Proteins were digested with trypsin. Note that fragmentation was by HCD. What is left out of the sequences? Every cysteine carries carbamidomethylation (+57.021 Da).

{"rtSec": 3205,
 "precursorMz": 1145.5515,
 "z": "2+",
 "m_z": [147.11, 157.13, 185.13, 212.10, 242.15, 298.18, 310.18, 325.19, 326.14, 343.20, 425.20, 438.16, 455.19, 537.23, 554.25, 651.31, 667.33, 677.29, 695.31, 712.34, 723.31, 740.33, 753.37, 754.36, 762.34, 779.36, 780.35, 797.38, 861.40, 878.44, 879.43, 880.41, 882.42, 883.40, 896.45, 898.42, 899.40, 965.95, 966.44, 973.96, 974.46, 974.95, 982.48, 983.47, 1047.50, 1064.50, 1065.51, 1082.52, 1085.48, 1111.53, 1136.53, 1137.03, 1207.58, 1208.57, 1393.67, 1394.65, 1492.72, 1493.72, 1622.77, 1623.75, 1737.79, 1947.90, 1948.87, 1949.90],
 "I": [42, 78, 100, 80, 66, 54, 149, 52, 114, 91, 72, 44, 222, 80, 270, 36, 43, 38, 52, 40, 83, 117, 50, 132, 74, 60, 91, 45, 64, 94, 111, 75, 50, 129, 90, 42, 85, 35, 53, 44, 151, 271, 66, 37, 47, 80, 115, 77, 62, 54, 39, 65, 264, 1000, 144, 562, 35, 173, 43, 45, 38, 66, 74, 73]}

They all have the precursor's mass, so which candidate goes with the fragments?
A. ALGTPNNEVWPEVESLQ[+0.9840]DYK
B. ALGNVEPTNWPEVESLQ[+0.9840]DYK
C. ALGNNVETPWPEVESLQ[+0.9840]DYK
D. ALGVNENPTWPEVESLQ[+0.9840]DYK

A (ALGTPNNEVWPEVESLQ[+0.9840]DYK). b and y ions matched to peaks: 22 for A, 16 for B, 17 for C and 17 for D.

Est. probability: 99%
Fragment ions:
y_1	147.11
a_2	157.13
b_2	185.13
int. PN	212.10
b_3	242.15
y_2	310.18
b_4-18	325.19
int. PNN	326.14
b_4	343.20
y_3	425.20
int. PNNE	455.19
y_4-17	537.23
y_4	554.25
b_7-17	651.31
y_5	667.33
int. PNNEVW	740.33
y_6	754.36
b_8-18	779.36
b_8-17	780.35
b_8	797.38
b_9-18	878.44
b_9-17	879.43
y_7	883.40
b_9	896.45
y_16-17^2	965.95
y_16^2	974.46
y_16^2 13C	974.95
y_8	982.48
b_10-18	1064.50
b_10-17	1065.51
b_10	1082.52
y_9	1111.53
parent-18^2	1136.53
parent-17^2	1137.03
y_10	1208.57
y_11	1394.65
y_12	1493.72
y_13	1622.77
b_15	1623.75
y_16	1947.90